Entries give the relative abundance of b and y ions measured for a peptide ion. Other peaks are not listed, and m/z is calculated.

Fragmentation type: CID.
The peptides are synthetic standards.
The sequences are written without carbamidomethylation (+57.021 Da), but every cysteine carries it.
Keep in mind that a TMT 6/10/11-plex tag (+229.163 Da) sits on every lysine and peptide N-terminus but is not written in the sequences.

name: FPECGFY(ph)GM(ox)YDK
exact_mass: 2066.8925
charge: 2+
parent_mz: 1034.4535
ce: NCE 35
mzs: [376.276, 377.239, 474.291, 491.303, 603.334, 653.275, 654.366, 733.290, 763.365, 797.811, 801.401, 820.386, 858.423, 967.455, 1101.453, 1210.484, 1248.521, 1267.506, 1305.542, 1414.541, 1465.573, 1577.604, 1594.616, 1691.668, 1692.631]
intensities: [100, 84, 3, 8, 44, 1, 12, 5, 27, 5, 3, 9, 11, 19, 10, 12, 8, 3, 24, 6, 7, 8, 16, 67, 93]
annotation: ["y1", "b1", "b2", "y2", "b3", "y8 2+", "y3", "y9 2+", "b4", "y10 2+", "y4", "b5", "y5", "b6", "y6", "b7", "y7", "b8", "y8", "b9", "y9", "b10", "y10", "y11", "b11"]

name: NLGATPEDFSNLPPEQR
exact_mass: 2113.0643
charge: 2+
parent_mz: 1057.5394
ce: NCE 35
mzs: [303.178, 344.213, 457.297, 514.319, 529.273, 585.356, 626.326, 686.403, 739.410, 853.453, 885.936, 912.499, 940.485, 1027.526, 1087.553, 1174.594, 1202.580, 1261.626, 1331.623, 1375.669, 1428.675, 1488.753, 1529.723, 1585.806, 1600.760, 1657.782, 1770.866, 1811.901, 1939.960]
intensities: [5, 13, 15, 21, 6, 30, 68, 44, 12, 5, 1, 13, 11, 84, 100, 7, 17, 4, 3, 19, 70, 52, 16, 2, 6, 20, 7, 6, 4]
annotation: ["y2", "b1", "b2", "b3", "y4", "b4", "y5", "b5", "y6", "y7", "y16 2+", "b7", "y8", "b8", "y9", "b9", "y10", "b10", "y11", "b11", "y12", "b12", "y13", "b13", "y14", "y15", "y16", "b15", "b16"]

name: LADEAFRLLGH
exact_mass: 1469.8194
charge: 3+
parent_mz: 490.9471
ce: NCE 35
mzs: [156.077, 213.098, 326.182, 343.254, 371.722, 407.240, 414.291, 439.266, 471.761, 516.787, 529.318, 564.793, 573.329, 595.367, 629.871, 658.361, 729.398, 742.436]
intensities: [4, 4, 1, 1, 1, 7, 1, 2, 22, 6, 21, 2, 6, 2, 27, 100, 2, 2]
annotation: ["y1", "y2", "y3", "b1", "y6 2+", "y7 2+", "b2", "y4", "y8 2+", "b7 2+", "b3", "y10 2+", "b8 2+", "y5", "b9 2+", "b4", "b5", "y6"]

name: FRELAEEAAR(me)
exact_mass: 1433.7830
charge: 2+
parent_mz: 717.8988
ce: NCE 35
mzs: [260.172, 330.669, 331.209, 377.239, 423.755, 451.733, 460.251, 488.277, 529.783, 533.340, 552.798, 588.317, 589.294, 623.835, 660.331, 662.382, 773.415, 775.466, 846.503, 902.458, 975.546, 1058.559, 1104.589, 1175.626, 1246.663]
intensities: [4, 2, 51, 9, 8, 1, 69, 18, 12, 21, 50, 54, 8, 89, 16, 22, 35, 9, 15, 49, 90, 5, 100, 14, 90]
annotation: ["y2", "y6 2+", "y3", "b1", "b5 2+", "y8 2+", "y4", "b6 2+", "y9 2+", "b2", "b7 2+", "b8 2+", "y5", "b9 2+", "y6", "b3", "y7", "b4", "b5", "y8", "b6", "y9", "b7", "b8", "b9"]

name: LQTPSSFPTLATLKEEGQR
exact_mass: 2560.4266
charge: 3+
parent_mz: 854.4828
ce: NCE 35
mzs: [303.178, 343.254, 360.199, 471.313, 488.275, 489.242, 544.817, 572.361, 595.341, 618.284, 630.859, 669.413, 687.401, 737.925, 756.445, 786.451, 843.477, 859.986, 903.502, 947.018, 972.582, 975.542, 990.546, 995.544, 1037.103, 1046.068, 1087.599, 1088.626, 1101.625, 1110.097, 1130.135, 1188.646, 1189.674, 1194.165, 1260.711, 1301.730, 1372.767, 1373.795, 1473.815, 1474.843, 1571.895, 1990.081]
intensities: [1, 17, 18, 30, 4, 18, 3, 36, 11, 8, 6, 2, 6, 2, 6, 35, 24, 3, 6, 5, 21, 11, 29, 100, 35, 27, 7, 11, 48, 33, 5, 4, 13, 25, 13, 2, 3, 3, 2, 2, 11, 1]
annotation: ["y2", "b1", "y3", "b2", "y6 2+", "y4", "y7 2+", "b3", "y8 2+", "y5", "y9 2+", "b4", "y10 2+", "y11 2+", "b5", "y12 2+", "b6", "y13 2+", "y14 2+", "y15 2+", "b14 2+", "y6", "b7", "y16 2+", "b15 2+", "y17 2+", "b8", "y7", "b16 2+", "y18 2+", "b17 2+", "b9", "y8", "b18 2+", "y9", "b10", "b11", "y10", "b12", "y11", "y12", "y16"]

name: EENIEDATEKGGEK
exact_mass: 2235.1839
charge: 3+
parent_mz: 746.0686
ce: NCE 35
mzs: [359.213, 376.276, 488.255, 505.318, 553.335, 562.340, 602.298, 603.858, 619.361, 639.377, 696.890, 715.382, 761.412, 817.954, 837.933, 844.425, 866.444, 874.975, 930.965, 939.496, 959.452, 976.619, 1030.489, 1105.662, 1131.537, 1206.709, 1260.579, 1277.747, 1392.773, 1521.816]
intensities: [8, 19, 50, 4, 10, 5, 18, 15, 2, 100, 29, 22, 8, 12, 4, 16, 8, 15, 25, 23, 57, 10, 19, 4, 4, 3, 6, 4, 1, 2]
annotation: ["b1", "y1", "b2", "y2", "y6 2+", "y3", "b3", "y7 2+", "y4", "y8 2+", "y9 2+", "b4", "y10 2+", "y11 2+", "b11 2+", "b5", "b12 2+", "y12 2+", "b13 2+", "y13 2+", "b6", "y5", "b7", "y6", "b8", "y7", "b9", "y8", "y9", "y10"]

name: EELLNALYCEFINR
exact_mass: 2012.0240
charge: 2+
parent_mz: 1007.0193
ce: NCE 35
mzs: [359.213, 402.246, 488.255, 549.314, 557.771, 601.339, 678.357, 714.424, 828.466, 838.388, 899.504, 1001.451, 1012.588, 1114.535, 1175.651, 1185.572, 1299.615, 1335.682, 1412.699, 1464.724, 1525.783, 1611.793, 1654.826, 1724.877, 1838.920]
intensities: [29, 4, 88, 50, 2, 69, 15, 63, 79, 51, 100, 1, 45, 60, 53, 66, 100, 9, 59, 25, 44, 16, 27, 8, 12]
annotation: ["b1", "y3", "b2", "y4", "y8 2+", "b3", "y5", "b4", "b5", "y6", "b6", "y7", "b7", "y8", "b8", "y9", "y10", "b9", "y11", "b10", "y12", "b11", "y13", "b12", "b13"]

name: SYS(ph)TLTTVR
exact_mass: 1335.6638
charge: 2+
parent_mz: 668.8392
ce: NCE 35
mzs: [274.187, 317.202, 345.711, 375.235, 476.283, 480.266, 589.367, 647.264, 690.414, 748.312, 857.413, 861.396, 962.443, 1020.476, 1063.491, 1162.559]
intensities: [8, 13, 2, 26, 55, 14, 32, 18, 100, 2, 5, 22, 5, 3, 4, 6]
annotation: ["y2", "b1", "y6 2+", "y3", "y4", "b2", "y5", "b3", "y6", "b4", "y7", "b5", "b6", "y8", "b7", "b8"]

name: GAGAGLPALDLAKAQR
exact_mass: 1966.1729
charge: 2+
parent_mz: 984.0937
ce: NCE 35
mzs: [287.192, 358.229, 374.215, 415.250, 486.287, 543.309, 656.393, 712.943, 731.473, 741.454, 753.446, 776.972, 797.490, 802.510, 805.483, 824.483, 833.009, 841.002, 897.038, 915.594, 937.567, 1030.621, 1052.594, 1143.705, 1165.678, 1214.742, 1236.715, 1311.795, 1424.879, 1481.900, 1552.937, 1593.973, 1609.959, 1665.010, 1680.996, 1793.068]
intensities: [2, 5, 2, 11, 19, 49, 63, 2, 5, 5, 2, 2, 4, 5, 4, 9, 5, 2, 7, 96, 6, 12, 62, 6, 3, 4, 3, 100, 5, 12, 3, 3, 7, 1, 2, 6]
annotation: ["b1", "b2", "y3", "b3", "b4", "b5", "b6", "y11 2+", "y4", "y12 2+", "b7", "y13 2+", "b13 2+", "y5", "y14 2+", "b8", "b14 2+", "y15 2+", "b15 2+", "y6", "b9", "y7", "b10", "y8", "b11", "y9", "b12", "y10", "y11", "y12", "y13", "b13", "y14", "b14", "y15", "b15"]

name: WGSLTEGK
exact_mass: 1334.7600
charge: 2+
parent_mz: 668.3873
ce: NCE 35
mzs: [376.276, 388.739, 416.250, 432.255, 433.297, 473.271, 560.303, 562.340, 663.387, 673.387, 774.435, 776.472, 863.504, 903.477, 920.525, 960.499]
intensities: [13, 16, 40, 5, 100, 18, 41, 29, 25, 12, 22, 21, 24, 64, 93, 9]
annotation: ["y1", "y5 2+", "b1", "y6 2+", "y2", "b2", "b3", "y3", "y4", "b4", "b5", "y5", "y6", "b6", "y7", "b7"]